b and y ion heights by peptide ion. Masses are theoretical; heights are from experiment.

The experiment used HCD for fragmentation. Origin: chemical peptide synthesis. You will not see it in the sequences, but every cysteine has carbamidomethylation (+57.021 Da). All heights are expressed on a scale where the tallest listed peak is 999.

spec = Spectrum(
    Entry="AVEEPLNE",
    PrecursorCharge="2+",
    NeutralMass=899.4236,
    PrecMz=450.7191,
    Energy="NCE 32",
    productMz=[171.11, 148.06, 262.10, 472.24, 429.20, 300.16, 526.25, 639.33],
    int=[999, 876, 617, 469, 461, 421, 260, 69],
    annotation=["b2", "y1", "y2", "y4", "b4", "b3", "b5", "b6"]
)

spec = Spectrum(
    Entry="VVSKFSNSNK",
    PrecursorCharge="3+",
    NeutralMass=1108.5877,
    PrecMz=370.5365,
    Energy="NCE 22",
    productMz=[456.23, 505.77, 696.33, 199.14, 412.72, 549.26, 147.11, 824.43, 462.23, 348.19],
    int=[999, 665, 338, 132, 92, 84, 78, 20, 17, 17],
    annotation=["y8^2", "y9^2", "y6", "b2", "y7^2", "y5", "y1", "y7", "y4", "y3"]
)

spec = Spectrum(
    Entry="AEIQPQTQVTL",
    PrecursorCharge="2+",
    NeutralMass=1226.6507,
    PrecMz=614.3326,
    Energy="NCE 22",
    productMz=[786.44, 233.15, 995.52, 442.23, 314.17, 896.45, 132.10, 201.09, 914.49],
    int=[999, 616, 509, 495, 219, 196, 192, 181, 62],
    annotation=["y7", "y2", "b9", "b4", "b3", "b8", "y1", "b2", "y8"]
)

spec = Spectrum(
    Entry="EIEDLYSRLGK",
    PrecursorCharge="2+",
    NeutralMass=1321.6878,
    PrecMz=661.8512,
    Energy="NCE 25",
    productMz=[723.41, 1080.57, 540.79, 951.53, 560.35, 836.50, 487.20, 243.13, 597.33, 204.13, 600.29, 418.75, 1176.59, 317.22, 1006.48, 1119.57, 372.18, 476.27, 147.11, 473.32, 763.35],
    int=[999, 889, 747, 565, 523, 448, 409, 382, 279, 224, 170, 158, 155, 147, 136, 135, 126, 118, 95, 84, 21],
    annotation=["y6", "y9", "y9^2", "y8", "y5", "y7", "b4", "b2", "y10^2", "y2", "b5", "y7^2", "b10", "y3", "b8", "b9", "b3", "y8^2", "y1", "y4", "b6"]
)

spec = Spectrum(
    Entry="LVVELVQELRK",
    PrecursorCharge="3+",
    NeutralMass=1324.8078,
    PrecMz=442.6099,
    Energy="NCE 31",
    productMz=[673.40, 772.47, 885.55, 557.33, 213.16, 443.28, 507.80, 1014.59, 545.34, 416.30, 386.74, 441.27, 606.87, 303.21, 337.20, 147.11, 312.23, 1113.66],
    int=[999, 729, 643, 516, 395, 353, 301, 297, 294, 215, 173, 119, 106, 82, 61, 32, 12, 10],
    annotation=["y5", "y6", "y7", "y9^2", "b2", "y7^2", "y8^2", "y8", "y4", "y3", "y6^2", "b4", "y10^2", "y2", "y5^2", "y1", "b3", "y9"]
)

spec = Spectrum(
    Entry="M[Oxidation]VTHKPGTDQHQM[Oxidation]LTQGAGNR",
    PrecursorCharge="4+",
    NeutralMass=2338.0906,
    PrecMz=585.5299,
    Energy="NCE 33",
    productMz=[474.24, 602.30, 508.56, 703.35, 863.90, 346.18, 459.55, 417.22, 624.79, 698.34, 247.11, 762.34, 546.26, 546.27, 688.82, 816.43, 786.86, 818.88, 815.37, 613.31, 492.23, 175.12, 579.94, 543.92, 348.16, 927.95, 731.36, 556.26, 869.41, 352.18, 485.22, 622.63, 664.65, 209.11, 618.97, 576.27, 301.65],
    int=[999, 580, 440, 315, 237, 231, 163, 160, 160, 137, 109, 104, 97, 97, 82, 81, 77, 76, 73, 72, 66, 62, 53, 52, 50, 47, 46, 44, 42, 42, 38, 38, 38, 37, 37, 36, 26],
    annotation=["y5", "y6", "b13^3", "y7", "y16^2", "y3", "b12^3", "y4", "b11^2", "y19^3", "b2", "b13^2", "b14^3", "y10^2", "b12^2", "y8", "y14^2", "b14^2", "y15^2", "b5", "b9^2", "y1", "b15^3", "y15^3", "b3", "y17^2", "y20^3", "b10^2", "b15^2", "y7^2", "b4", "b16^3", "y18^3", "y4^2", "y17^3", "y16^3", "y6^2"]
)

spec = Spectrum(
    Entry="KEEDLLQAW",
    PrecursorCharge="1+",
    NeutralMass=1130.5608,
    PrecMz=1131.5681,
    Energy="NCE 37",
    productMz=[502.21, 387.19, 615.30, 258.14, 728.38, 205.10, 856.44],
    int=[999, 804, 777, 422, 294, 222, 144],
    annotation=["b4", "b3", "b5", "b2", "b6", "y1", "b7"]
)

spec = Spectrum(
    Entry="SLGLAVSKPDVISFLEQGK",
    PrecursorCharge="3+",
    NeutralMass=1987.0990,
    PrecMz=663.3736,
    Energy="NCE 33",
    productMz=[201.12, 258.14, 809.45, 894.50, 1232.65, 808.42, 147.11, 461.24, 574.32, 721.39, 332.19, 921.50, 680.88, 773.93, 724.39, 371.23, 204.13, 865.99, 442.27, 616.83],
    int=[999, 922, 701, 596, 550, 539, 484, 422, 305, 273, 223, 198, 181, 174, 155, 152, 145, 140, 109, 81],
    annotation=["b2", "b3", "y15^2", "y17^2", "y11", "y7", "y1", "y4", "y5", "y6", "y3", "y8", "y12^2", "y14^2", "y13^2", "b4", "y2", "y16^2", "b5", "y11^2"]
)